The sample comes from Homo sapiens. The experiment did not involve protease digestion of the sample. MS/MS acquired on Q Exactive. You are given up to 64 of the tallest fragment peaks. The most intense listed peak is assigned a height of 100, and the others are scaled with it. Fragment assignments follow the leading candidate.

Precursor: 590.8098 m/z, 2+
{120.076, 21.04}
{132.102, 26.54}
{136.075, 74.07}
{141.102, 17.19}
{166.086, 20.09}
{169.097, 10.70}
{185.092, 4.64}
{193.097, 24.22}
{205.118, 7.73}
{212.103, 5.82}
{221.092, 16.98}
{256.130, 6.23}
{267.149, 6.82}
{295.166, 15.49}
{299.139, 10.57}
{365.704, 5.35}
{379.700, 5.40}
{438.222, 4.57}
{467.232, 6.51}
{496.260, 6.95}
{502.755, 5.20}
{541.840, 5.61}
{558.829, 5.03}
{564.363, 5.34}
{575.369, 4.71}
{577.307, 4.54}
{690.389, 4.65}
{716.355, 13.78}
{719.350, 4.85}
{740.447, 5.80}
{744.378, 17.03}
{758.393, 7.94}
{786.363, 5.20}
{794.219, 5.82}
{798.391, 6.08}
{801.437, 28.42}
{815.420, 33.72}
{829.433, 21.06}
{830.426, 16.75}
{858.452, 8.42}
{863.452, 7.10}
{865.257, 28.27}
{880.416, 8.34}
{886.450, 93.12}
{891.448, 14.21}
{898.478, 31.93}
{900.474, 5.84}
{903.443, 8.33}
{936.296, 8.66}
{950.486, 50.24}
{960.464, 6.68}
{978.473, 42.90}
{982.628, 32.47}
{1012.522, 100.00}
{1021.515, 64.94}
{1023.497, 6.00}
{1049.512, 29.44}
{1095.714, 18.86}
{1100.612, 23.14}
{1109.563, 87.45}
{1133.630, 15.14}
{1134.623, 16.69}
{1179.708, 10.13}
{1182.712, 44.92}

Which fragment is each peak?
- y1, 132.102
- y2, 295.166
- y8, 898.478
- y9, 1012.522
- y10, 1109.563
- b2, 169.097
- b5, 496.260
- b7, 716.355
- b8, 829.433
- b9, 886.450
- b10, 1049.512
- a2, 141.102
- a8, 801.437
- a9, 858.452
- a10, 1021.515
- internal YG-CO, 193.097
- internal PN, 212.103
- internal YG, 221.092
- Y immonium, 136.075

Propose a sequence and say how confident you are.
APNGRYGIGYL (confidence 99%)

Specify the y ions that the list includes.
y1, y2, y8, y9 and y10.

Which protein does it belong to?
Sodium-dependent neutral amino acid transporter B(0)AT2 (SLC6A15, Q9H2J7), residues 707 to 717.

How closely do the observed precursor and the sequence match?
m/z calculated: 590.8091. Resulting error: +1.2 ppm.